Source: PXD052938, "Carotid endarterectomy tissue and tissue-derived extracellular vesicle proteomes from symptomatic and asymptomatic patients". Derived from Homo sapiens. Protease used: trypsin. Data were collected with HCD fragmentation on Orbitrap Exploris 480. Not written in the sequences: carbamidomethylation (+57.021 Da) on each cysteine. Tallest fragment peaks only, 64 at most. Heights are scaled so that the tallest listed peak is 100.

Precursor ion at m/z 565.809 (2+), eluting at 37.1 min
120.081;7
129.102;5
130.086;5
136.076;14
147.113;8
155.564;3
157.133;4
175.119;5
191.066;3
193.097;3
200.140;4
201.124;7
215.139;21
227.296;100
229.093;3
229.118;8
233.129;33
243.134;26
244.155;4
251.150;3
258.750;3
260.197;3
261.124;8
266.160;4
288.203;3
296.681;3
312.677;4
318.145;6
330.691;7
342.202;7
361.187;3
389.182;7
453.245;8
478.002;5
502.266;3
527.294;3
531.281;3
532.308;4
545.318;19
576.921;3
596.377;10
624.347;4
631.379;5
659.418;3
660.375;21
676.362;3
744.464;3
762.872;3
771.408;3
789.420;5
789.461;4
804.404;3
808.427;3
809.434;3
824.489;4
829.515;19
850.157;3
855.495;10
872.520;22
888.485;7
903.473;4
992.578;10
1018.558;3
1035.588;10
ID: LEVEPVGM(+15.99)LK
Estimated confidence: fairly confident, 85%
Not ruled out: LEVEP(+15.99)VGMLK - doubtful, 10%
Modifications: oxidation on M8 | Chemical formula: C50H87N11O16S | Calculated monoisotopic mass: 1129.6053 Da | Intensity explained: 25% | Protein match: Cell surface glycoprotein MUC18 (MCAM, P43121) | Location: 254-263 | Taxon: Homo sapiens
Explained peaks (top candidate):
  129.102 y1-H2O
  130.086 y1-NH3
  147.113 y1
  215.139 a2
  243.134 b2
  260.197 y2
  330.691 y6(2+)
  342.202 b3
  596.377 y6-CH4SO
  660.375 y6
  771.408 y7-H2O
  789.420 y7
  824.489 y8-CH4SO
  888.485 y8